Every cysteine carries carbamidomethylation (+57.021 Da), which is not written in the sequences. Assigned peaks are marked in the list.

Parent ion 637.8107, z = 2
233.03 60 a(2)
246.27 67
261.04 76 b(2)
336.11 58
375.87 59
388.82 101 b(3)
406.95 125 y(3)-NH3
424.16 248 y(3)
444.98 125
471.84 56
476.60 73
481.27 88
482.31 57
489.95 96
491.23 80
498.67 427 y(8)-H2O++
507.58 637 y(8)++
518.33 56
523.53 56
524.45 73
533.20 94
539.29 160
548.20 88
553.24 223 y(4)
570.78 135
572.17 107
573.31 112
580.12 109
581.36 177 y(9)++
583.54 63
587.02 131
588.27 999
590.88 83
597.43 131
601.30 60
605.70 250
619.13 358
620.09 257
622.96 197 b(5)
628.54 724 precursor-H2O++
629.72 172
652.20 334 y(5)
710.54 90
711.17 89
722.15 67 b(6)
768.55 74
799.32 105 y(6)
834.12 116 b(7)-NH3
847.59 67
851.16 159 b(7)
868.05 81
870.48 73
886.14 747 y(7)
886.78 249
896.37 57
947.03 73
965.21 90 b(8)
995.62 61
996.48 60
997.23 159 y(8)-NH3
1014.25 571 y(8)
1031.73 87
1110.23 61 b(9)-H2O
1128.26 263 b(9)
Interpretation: LFQSM(ox)VENYK
Estimated probability: 99%
Other candidates: none in contention
PTMs: oxidation on M5
Calculated monoisotopic mass: 1273.6013 Da
Precursor error: +4.4 ppm
Intensity explained: 52%
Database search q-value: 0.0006
Protein: Phosphoribosylformylglycinamidine synthase subunit PurQ (purQ, A0A2T5IIG9)
Neutral mass: 1273.607 Da

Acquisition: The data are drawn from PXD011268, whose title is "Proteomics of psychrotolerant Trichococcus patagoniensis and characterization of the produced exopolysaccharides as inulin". Biological source: Trichococcus patagoniensis. Sample details: strain: DSM 18806T; material: cells; treatment: growth at 30 °C; extract: French press lysate, in-gel tryptic digest; fraction: gel slice c. The protease here was trypsin. Fragment spectra were generated by CID and measured on LTQ Orbitrap. Fragment tolerance: 0.5 m/z.